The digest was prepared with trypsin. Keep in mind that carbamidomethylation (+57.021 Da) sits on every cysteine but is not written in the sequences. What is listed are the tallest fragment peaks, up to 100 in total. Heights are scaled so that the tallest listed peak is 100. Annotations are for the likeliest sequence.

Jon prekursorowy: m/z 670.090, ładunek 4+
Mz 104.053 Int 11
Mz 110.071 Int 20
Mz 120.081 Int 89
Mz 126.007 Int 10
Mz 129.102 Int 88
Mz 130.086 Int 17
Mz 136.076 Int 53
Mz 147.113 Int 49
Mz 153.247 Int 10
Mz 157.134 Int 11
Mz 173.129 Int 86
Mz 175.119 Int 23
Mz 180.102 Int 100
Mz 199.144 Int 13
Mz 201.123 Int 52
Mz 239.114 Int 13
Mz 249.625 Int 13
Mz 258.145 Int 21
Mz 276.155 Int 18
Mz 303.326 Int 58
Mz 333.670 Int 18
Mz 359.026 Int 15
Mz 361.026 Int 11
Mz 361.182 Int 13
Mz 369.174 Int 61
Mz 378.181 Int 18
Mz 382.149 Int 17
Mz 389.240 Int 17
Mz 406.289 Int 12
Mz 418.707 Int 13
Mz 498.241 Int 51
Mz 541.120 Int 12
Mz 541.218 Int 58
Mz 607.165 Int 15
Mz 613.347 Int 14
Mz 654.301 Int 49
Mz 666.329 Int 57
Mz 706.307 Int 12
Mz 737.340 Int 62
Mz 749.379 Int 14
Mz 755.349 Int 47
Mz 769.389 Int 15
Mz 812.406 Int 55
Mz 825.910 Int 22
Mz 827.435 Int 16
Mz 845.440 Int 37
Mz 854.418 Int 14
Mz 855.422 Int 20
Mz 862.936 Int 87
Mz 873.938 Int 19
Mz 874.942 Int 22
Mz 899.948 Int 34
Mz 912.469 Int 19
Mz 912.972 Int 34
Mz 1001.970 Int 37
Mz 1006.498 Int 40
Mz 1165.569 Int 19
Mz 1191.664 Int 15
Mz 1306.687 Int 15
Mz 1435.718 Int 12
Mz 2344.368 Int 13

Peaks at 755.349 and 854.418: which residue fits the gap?
Here the gap is 99.069, a match for valine (V) with its residue mass of 99.068.

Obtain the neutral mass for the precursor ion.
The neutral mass is 2676.331 Da, from (m/z − 1.00728) × 4.

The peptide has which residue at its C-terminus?
Lysine (K).

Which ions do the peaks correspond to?
F immonium (120.081), y1-H2O (129.102), y15²⁺ (862.936), int TV-CO (173.129), b7-H2O (737.340), b7-H2O²⁺ (369.174), b5 (541.218), y14²⁺ (812.406), int TV (201.123), y1 (147.113), b6 (654.301), b7 (755.349), y16²⁺ iso1 (912.972), y2-H2O (258.145), H immonium (110.071), y16²⁺ (912.469), b7²⁺ (378.181), y2 (276.155), y3 (389.240), y1-NH3 (130.086), y10 (1191.664), y11 (1306.687), b8 (854.418), b8-H2O²⁺ (418.707), b2 (239.114), int VV (199.144), y12 (1435.718), M immonium (104.053)

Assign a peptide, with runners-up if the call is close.
THGMNITVVTSTEN(+0.98)DKEAFVLLEK 0.95

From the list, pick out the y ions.
y1, y2, y3, y10, y11, y12, y14, y15 and y16.

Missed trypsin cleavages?
1 in total, after K16.

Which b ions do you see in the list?
b2, b5, b6, b7 and b8.

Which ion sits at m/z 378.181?
That's b7²⁺ at m/z 378.181, in other words the first 7 residues (THGMNIT), charge 2+.